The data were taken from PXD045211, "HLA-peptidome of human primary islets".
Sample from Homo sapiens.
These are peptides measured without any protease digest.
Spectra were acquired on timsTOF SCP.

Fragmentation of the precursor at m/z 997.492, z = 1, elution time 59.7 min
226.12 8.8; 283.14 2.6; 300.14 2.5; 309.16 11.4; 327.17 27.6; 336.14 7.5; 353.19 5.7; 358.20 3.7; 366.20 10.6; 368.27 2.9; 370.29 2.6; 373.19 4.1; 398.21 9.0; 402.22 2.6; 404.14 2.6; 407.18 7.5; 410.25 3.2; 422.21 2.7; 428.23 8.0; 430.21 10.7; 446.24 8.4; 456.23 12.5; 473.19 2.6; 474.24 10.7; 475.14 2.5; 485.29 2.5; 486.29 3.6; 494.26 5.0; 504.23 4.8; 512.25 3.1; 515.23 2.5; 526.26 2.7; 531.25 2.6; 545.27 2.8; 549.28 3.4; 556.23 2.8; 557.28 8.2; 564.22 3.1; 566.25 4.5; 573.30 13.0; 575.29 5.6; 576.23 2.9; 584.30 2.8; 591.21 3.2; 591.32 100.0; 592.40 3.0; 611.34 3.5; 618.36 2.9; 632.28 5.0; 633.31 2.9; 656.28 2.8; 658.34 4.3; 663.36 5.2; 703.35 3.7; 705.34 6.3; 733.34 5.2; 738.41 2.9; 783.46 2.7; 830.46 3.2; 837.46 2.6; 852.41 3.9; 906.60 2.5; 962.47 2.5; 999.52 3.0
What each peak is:
- y3+, 366.20
- y4+, 494.26
- y5+, 591.32
- b3+, 336.14
- b4+, 407.18
- b5+, 504.23
- b6+, 632.28
- b7+, 733.34
- y5-H2O+, 573.30
- a7+, 705.34
- internal PQT-H2O, 309.16
- internal PQT, 327.17
- internal APQT, 398.21
- internal PQTF, 474.24
Potential peptides:
  GMFAPQTFV (0.99)
Modifications: none
Chemical formula: C47H68N10O12S
Calculated monoisotopic mass: 996.4739 Da
Bonds covered: 5 of 8
Source protein: Ski-like protein (SKIL, P12757)